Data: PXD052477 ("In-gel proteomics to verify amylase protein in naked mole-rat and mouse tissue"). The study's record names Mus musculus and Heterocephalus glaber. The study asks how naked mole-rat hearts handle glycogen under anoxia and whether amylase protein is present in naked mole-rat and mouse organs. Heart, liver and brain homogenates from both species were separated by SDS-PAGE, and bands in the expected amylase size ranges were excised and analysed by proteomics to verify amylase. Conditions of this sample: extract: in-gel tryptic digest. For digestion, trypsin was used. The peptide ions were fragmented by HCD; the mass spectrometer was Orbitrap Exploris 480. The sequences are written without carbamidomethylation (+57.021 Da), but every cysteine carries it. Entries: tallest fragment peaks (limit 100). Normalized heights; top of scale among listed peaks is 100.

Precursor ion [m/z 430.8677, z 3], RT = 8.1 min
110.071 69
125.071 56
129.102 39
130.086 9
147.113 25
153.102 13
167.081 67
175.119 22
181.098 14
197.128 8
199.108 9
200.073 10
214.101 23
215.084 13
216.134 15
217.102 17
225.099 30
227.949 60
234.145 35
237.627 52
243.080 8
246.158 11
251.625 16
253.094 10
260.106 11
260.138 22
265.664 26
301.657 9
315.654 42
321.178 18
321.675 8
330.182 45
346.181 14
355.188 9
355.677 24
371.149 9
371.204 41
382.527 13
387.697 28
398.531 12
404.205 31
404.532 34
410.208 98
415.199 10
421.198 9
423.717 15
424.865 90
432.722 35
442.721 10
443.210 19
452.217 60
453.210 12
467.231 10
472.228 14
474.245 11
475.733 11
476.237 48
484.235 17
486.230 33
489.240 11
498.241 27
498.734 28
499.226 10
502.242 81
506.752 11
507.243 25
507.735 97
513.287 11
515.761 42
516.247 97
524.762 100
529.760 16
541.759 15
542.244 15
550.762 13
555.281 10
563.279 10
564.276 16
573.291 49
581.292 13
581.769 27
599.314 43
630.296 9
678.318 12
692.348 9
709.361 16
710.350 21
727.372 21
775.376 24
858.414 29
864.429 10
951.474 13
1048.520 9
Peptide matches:
* QMQEDEQRAR: 0.99
Calculated monoisotopic mass: 1289.5782 Da; Error: +2.3 ppm; Intensity explained: 24%; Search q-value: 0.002; Measured neutral mass: 1289.581 Da; Order not shown by the fragments: Q7-R8
Matched peaks: 175.119 y1, 243.080 b2-NH3, 246.158 y2, 260.106 b2, 265.664 y4^2, 321.178 y5-H2O^2, 321.675 y5-NH3^2, 330.182 y5^2, 387.697 y6^2, 424.865 parent-H2O^3, 443.210 y7-H2O^2, 452.217 y7^2, 507.243 y8-H2O^2, 507.735 y8-NH3^2, 513.287 y4-NH3, 516.247 y8^2, 581.769 y9^2
Another precursor seems to contribute: M[Oxidation]PPSHQLDHSK (3+), giving 147.113 y1, 234.145 y2, 371.204 y3, 486.230 y4, 599.314 y5, 727.372 y6, 864.429 y7, 1048.520 y9